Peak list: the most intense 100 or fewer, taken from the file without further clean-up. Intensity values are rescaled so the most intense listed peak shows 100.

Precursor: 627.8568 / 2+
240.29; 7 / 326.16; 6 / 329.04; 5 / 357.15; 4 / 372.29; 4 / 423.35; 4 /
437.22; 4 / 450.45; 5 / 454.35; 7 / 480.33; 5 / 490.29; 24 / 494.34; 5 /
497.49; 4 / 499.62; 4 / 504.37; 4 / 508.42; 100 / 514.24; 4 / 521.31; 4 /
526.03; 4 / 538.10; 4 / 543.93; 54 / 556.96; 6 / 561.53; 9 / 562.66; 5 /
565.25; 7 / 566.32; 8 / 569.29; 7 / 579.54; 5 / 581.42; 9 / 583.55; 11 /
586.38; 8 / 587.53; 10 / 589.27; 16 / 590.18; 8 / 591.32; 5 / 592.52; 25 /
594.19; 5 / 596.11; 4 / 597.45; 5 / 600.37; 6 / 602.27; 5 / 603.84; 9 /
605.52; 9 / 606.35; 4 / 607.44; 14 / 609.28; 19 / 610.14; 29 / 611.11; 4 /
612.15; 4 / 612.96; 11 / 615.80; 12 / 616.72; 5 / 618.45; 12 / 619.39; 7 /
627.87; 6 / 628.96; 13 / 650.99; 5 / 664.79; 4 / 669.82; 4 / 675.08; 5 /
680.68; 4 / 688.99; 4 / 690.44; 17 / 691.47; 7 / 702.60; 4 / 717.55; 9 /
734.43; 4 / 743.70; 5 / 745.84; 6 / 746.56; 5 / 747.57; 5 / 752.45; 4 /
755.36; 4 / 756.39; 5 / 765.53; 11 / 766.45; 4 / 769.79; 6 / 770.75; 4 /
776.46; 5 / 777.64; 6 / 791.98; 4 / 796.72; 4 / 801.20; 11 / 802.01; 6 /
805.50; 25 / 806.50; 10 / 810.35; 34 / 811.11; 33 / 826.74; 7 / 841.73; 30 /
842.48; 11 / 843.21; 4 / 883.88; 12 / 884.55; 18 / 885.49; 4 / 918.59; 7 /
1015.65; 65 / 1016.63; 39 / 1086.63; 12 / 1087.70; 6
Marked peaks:
240.29,b3
450.45,b5
490.29,y4
508.42,y9^2
543.93,y10^2
565.25,b6
583.55,y11-H2O^2
586.38,y5-NH3
592.52,y11^2
690.44,y6
691.47,y6+i
765.53,b8
766.45,b8+i
805.50,y7
806.50,y7+i
918.59,y8
1015.65,y9
1016.63,y9+i
1086.63,y10
1087.70,y10+i
Top hit: APAPIDSIPVFK - 99%
Chemical formula: C60H95N13O16; Error: -2.3 ppm; Matched intensity: 42%; Backbone bonds with an ion: 7 of 11; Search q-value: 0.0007; Precursor neutral mass: 1253.699 Da; Order not fixed by the main ion series: S7-I8, P9-K12

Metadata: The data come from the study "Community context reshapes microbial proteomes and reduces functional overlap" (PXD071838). The enzyme used for digestion was trypsin. Method used for fragmentation: CID. Fragments were measured at unit resolution, so match them within 0.5 m/z.